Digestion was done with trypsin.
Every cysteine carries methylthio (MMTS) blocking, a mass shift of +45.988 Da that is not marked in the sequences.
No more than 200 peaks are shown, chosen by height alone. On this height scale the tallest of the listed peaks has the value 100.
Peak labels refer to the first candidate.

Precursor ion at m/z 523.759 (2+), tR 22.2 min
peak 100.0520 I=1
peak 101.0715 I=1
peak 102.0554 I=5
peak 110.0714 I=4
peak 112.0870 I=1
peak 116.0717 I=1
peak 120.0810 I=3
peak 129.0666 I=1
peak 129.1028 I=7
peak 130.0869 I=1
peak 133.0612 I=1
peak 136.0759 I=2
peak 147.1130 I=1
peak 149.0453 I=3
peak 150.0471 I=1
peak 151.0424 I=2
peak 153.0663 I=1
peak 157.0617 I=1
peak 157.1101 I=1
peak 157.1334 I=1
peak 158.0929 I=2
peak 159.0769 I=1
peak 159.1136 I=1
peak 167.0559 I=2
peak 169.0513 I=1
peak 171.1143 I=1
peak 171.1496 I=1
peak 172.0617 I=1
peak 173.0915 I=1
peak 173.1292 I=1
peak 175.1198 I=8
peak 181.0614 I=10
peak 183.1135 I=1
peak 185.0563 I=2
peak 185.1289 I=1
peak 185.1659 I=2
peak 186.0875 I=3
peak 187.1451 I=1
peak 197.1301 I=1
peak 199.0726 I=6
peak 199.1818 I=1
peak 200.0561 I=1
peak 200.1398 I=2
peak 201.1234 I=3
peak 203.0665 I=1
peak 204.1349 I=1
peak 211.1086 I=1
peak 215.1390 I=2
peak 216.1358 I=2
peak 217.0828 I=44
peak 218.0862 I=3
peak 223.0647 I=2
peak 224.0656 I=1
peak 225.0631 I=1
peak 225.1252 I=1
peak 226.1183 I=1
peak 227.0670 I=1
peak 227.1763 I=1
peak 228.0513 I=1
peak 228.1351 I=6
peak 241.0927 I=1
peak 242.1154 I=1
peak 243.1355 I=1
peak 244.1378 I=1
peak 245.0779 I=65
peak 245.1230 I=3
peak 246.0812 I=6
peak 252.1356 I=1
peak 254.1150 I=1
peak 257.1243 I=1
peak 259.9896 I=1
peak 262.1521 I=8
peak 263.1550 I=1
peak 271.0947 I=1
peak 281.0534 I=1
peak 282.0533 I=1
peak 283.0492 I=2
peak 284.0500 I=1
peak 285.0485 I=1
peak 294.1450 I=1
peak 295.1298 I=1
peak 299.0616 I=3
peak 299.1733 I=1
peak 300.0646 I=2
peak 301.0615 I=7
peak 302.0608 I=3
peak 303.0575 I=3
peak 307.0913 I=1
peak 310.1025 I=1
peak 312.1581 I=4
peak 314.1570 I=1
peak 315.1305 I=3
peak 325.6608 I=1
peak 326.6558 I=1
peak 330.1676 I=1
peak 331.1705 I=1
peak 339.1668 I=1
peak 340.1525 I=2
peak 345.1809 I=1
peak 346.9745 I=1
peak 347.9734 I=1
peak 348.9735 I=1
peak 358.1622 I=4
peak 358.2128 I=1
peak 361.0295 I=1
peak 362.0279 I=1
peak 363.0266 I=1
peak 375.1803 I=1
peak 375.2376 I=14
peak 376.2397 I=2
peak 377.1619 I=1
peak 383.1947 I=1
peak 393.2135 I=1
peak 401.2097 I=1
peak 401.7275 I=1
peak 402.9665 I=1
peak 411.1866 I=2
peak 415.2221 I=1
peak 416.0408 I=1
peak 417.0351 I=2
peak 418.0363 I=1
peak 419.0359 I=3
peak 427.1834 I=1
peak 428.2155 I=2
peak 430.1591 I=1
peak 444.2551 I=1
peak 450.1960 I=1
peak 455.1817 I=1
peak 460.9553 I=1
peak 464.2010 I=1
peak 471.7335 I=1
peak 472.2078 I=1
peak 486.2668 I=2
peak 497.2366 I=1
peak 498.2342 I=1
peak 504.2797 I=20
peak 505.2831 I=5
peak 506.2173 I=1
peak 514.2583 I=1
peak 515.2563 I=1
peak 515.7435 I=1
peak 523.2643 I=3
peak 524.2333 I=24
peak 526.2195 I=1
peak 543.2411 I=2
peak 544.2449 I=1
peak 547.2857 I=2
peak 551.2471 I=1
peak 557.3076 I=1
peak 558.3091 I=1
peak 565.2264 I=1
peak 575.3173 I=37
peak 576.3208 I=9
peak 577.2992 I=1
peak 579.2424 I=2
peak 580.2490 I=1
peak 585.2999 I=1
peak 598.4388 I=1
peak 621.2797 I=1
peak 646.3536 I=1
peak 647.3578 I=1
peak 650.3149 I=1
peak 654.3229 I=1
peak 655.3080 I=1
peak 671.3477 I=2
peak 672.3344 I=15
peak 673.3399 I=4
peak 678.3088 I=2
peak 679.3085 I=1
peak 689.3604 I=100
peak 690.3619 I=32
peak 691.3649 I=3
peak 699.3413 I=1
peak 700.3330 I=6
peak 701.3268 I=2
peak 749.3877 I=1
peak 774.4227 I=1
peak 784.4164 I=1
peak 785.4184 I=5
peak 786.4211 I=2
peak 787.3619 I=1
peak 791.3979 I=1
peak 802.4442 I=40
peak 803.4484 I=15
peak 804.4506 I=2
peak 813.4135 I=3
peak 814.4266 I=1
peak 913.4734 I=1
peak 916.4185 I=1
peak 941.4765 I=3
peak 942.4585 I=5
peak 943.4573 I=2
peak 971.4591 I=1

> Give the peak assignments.
y1 (175.1198) | y2 (262.1521) | y3 (375.2376) | y4 (504.2797) | y5 (575.3173) | y6 (689.3604) | y6^2 (345.1809) | y7 (802.4442) | y7^2 (401.7275) | b2 (245.0779) | b3 (358.1622) | b4 (472.2078) | b5 (543.2411) | y1-H2O (157.1101) | y1-NH3 (158.0929) | y2-NH3 (245.1230) | y3-NH3 (358.2128) | y4-H2O (486.2668) | y5-H2O (557.3076) | y6-H2O (671.3477) | y6-NH3 (672.3344) | y7-NH3 (785.4184) | y7-NH3^2 (393.2135) | y8-H2O (913.4734) | b2-H2O (227.0670) | b3-H2O (340.1525) | b4-NH3 (455.1817) | b5-NH3 (526.2195) | a2 (217.0828) | a3 (330.1676) | int IS-CO (173.1292) | int IS-H2O (183.1135) | int NA (186.0875) | int IN-CO (200.1398) | int IS (201.1234) | int EI-CO (215.1390) | int EI-H2O (225.1252) | int IN (228.1351) | int EI (243.1355) | int INA (299.1733) | int NAE (315.1305) | int EINA (428.2155) | E immonium (102.0554) | R-NH3 immonium (112.0870) | a2 isotope (218.0862) | b2 isotope (246.0812) | y2 isotope (263.1550) | a3 isotope (331.1705) | y3 isotope (376.2397) | y4 isotope (505.2831) | b5 isotope (544.2449) | y5-H2O isotope (558.3091) | y5 isotope (576.3208) | y6-NH3 isotope (673.3399) | y6 isotope (690.3619) | y6 2nd isotope (691.3649) | y7-NH3 isotope (786.4211) | y7 isotope (803.4484) | y7 2nd isotope (804.4506)

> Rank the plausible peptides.
DEINAEISR (0.99)